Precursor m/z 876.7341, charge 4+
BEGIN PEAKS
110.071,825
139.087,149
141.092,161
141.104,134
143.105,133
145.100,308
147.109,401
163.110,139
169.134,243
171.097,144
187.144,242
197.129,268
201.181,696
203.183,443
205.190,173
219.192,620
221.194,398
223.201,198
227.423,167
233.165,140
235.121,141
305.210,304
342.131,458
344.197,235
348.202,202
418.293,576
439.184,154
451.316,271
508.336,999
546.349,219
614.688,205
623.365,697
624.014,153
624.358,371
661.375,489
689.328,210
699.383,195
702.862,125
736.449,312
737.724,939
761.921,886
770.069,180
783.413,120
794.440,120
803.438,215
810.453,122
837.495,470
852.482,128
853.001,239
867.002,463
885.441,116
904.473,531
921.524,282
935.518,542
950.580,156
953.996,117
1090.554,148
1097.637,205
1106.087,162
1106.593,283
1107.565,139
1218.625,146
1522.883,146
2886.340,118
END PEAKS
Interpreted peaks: y1+ 451.316, y2+ 508.336, y3+ 623.365, y4+ 736.449, y5+ 837.495, y6+ 950.580, y7+ 1097.637, b1+ 418.293, b2+ 546.349, b3+ 661.375, b5+ 904.473, b6+ 1090.554, b7++ 761.921, b8++ 810.453, b9++ 867.002, b10++ 935.518, b10+++ 624.014, b12+++ 699.383, b13++ 1106.087, b13+++ 737.724, b14+++ 770.069, internal PV-CO 169.134, internal PV 197.129, internal PED 342.131, internal PVF 344.197, internal PLH 348.202, internal PEDP 439.184, internal PLHPED 689.328, imm. H 110.071, whole tag 305.210, b13++ iso1 1106.593
Putative peptide: (+304.21)-LQDQDWK(+304.21)PLHPEDPVFLTLDGK(+304.21) - high
Share of listed intensity explained: 62% | Backbone bonds with an ion: 19 of 21 | Measured neutral mass: 3502.907 Da | Residues whose order the peaks leave open: Q4-D5, P11-E12

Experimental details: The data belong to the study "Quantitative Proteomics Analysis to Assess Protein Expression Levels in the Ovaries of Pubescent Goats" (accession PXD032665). Taxon: Capra hircus. The sample: strain: Anhui white goat; material: ovary; itraq mix: prepubertal and pubertal ovaries. Proteins were subjected to digestion with trypsin. These spectra were measured on Q Exactive HF.